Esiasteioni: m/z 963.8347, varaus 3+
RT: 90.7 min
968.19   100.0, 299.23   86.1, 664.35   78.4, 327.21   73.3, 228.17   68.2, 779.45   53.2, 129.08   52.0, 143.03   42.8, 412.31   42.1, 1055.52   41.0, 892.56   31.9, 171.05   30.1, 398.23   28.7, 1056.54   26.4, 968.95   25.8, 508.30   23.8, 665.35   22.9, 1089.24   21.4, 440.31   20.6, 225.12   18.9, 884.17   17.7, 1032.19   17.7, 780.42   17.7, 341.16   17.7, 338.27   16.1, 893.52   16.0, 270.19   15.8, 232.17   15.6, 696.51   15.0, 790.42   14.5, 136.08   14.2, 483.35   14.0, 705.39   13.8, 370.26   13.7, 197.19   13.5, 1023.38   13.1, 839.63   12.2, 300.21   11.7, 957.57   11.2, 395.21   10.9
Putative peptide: GIGVLADSNQPARDQGVGVYIDGVYLGR 99%
Mods: none
Elemental formula: C126H201N37O41
Calculated mass: 2888.4781 Da
Share of listed intensity explained: 75%
Cleavages seen: 15 of 27
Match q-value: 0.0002
Measured neutral mass: 2888.482 Da
Residues whose order the peaks leave open: G1-I2, A6-S8, P11-A12, R13-G16, V17-V19, G23-V24, Y25-L26, G27-R28
Identified fragments: 968.19 y18²⁺ | 299.23 a4 | 664.35 y6 | 327.21 b4 | 228.17 b3 | 779.45 y7 | 143.03 a2 | 412.31 a5 | 1055.52 y9 | 892.56 y8 | 171.05 b2 | 1056.54 y9 iso1 | 508.30 y4 | 665.35 y6 iso1 | 1089.24 y20²⁺ | 440.31 b5 | 884.17 y16²⁺ | 1032.19 y19²⁺ | 780.42 y7 iso1 | 893.52 y8 iso1 | 232.17 y2 | 790.42 b16²⁺ | 136.08 imm(Y) | 483.35 a6

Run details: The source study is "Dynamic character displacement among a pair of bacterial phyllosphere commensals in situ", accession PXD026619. The study's record names Rhizobium sp. Leaf68 and Sphingomonas sp. Leaf257. Digest: trypsin. Instrument used: Orbitrap Fusion. Fragmentation used: HCD. Expect fragment mass errors of up to 0.5 m/z.